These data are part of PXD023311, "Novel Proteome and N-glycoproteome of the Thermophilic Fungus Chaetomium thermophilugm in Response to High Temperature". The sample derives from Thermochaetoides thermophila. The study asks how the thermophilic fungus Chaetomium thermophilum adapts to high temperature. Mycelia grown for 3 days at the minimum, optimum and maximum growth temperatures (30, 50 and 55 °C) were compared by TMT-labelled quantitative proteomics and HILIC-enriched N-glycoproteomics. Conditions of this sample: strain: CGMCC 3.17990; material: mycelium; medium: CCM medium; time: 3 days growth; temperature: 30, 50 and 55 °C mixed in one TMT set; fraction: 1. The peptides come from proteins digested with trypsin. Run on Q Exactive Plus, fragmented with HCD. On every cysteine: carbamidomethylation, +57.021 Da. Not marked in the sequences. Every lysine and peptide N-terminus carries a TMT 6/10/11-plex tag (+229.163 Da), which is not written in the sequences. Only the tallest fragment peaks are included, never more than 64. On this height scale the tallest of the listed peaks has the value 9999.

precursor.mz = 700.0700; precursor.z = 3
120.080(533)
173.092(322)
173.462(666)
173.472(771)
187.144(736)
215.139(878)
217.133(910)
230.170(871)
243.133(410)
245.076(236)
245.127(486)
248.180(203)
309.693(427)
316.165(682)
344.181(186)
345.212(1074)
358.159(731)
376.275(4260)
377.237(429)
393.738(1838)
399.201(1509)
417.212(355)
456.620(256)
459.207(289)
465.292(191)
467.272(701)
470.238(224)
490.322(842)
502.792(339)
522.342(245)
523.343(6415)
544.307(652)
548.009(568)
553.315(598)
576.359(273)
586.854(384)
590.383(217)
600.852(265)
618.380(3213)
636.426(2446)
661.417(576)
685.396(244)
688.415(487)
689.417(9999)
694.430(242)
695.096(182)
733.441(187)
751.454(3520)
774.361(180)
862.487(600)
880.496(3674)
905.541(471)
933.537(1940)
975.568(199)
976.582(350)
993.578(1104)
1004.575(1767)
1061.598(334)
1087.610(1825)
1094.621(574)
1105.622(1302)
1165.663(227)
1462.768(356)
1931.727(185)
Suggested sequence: FIQAPFATLEDLFK
Confidence: 99%
Could also be: none
Modified residues: only the fixed ones; Precursor mass error: -1.6 ppm; Share of listed intensity explained: 81%; Bonds covered: 12 of 13; Protein's organism: Chaetomium thermophilum; Neutral mass: 2097.188 Da; Order taken from the database: P5-F6
Ions assigned: immonium F (120.080), int(AT) (173.092), int(TL-CO) (187.144), int(TL) (215.139), int(PF-CO) (217.133), tag ion (230.170), int(LE) (243.133), int(ED) (245.076), int(PF) (245.127), int(APF) (316.165), int(TLE) (344.181), int(LED) (358.159), y1 (376.275), b1 (377.237), int(PFAT) (417.212), int(TLED) (459.207), b2 (490.322), y2 (523.343), a3 (590.383), b3 (618.380), y3 (636.426), a4 (661.417), b4 (689.417), y4-H2O (733.441), y4 (751.454), y5-H2O (862.487), y5 (880.496), a6 (905.541), b6 (933.537), y6-H2O (975.568), a7 (976.582), y6 (993.578), b7 (1004.575), b8-H2O (1087.610), y7 (1094.621), b8 (1105.622), y8 (1165.663), b11 (1462.768)